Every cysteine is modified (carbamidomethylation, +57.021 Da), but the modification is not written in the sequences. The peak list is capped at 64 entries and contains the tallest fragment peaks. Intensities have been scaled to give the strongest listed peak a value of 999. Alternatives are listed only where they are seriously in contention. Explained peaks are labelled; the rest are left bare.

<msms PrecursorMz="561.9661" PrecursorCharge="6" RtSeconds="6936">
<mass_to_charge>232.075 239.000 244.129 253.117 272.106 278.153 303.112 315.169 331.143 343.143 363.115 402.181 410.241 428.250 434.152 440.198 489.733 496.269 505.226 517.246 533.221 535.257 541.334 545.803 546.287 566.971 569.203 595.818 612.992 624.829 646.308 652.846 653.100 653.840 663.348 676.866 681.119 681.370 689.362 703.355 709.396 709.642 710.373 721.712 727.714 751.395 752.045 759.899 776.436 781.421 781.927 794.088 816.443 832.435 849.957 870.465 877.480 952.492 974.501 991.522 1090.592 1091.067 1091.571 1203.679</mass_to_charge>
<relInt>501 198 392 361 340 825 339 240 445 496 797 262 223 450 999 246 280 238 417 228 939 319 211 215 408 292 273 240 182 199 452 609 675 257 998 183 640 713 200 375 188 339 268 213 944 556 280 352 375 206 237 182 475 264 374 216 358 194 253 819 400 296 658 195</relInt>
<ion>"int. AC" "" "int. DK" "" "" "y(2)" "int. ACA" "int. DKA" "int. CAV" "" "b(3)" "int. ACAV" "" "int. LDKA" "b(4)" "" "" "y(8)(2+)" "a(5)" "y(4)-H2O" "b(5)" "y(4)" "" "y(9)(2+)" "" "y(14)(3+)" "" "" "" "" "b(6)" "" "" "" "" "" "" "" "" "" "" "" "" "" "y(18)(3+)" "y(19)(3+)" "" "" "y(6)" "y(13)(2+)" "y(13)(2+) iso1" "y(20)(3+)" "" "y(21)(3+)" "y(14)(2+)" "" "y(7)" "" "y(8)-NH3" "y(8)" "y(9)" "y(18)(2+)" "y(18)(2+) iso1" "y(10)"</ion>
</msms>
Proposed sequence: MACAVLLLDKAPTFHHMQVLVNTVK[+14.0157]QEMK, probability 60%; or none of these, probability 40%

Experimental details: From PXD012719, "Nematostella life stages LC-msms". Sampled organism(s): Nematostella vectensis. Cleaved with trypsin. Mass spectrometer Q Exactive, fragmentation HCD.